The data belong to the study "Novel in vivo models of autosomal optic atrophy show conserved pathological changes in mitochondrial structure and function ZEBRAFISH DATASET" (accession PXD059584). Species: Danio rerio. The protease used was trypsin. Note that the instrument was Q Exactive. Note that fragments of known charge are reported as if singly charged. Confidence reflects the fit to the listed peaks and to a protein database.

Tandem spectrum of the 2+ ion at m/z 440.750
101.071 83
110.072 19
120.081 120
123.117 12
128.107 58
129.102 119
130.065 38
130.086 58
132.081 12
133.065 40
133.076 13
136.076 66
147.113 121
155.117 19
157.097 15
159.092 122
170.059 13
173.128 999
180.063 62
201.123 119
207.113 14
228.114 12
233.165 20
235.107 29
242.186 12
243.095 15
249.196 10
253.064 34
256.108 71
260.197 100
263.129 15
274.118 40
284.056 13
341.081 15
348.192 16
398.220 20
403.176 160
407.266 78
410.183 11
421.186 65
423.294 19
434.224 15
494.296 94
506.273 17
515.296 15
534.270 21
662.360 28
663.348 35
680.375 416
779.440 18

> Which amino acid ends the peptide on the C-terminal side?
It is lysine (K).

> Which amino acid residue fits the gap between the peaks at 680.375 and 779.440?
The spacing comes out at 99.065. That corresponds to valine (V), residue mass 99.068.

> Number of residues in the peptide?
7 residues long.

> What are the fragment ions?
- y1 +K, 147.113
- y2 +L, 260.197
- y3 +F, 407.266
- y4 +S, 494.296
- y5 +W, 680.375
- y6 +V, 779.440
- b2 +TV, 201.123
- y1-H2O, 129.102
- y1-NH3, 130.086
- y2-H2O, 242.186
- y5-H2O, 662.360
- y5-NH3, 663.348
- a2, 173.128
- internal SF-CO, 207.113
- internal SF, 235.107
- internal WS-H2O, 256.108
- internal WS, 274.118
- internal SFL, 348.192
- internal WSF-H2O, 403.176
- internal WSF, 421.186
- internal WSFL, 534.270
- immonium F, 120.081
- immonium W, 159.092

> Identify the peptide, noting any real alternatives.
TVWSFLK - almost certain

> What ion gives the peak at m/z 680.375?
The signal at m/z 680.375 is annotated y5: the last 5 residues (WSFLK), charge 1+.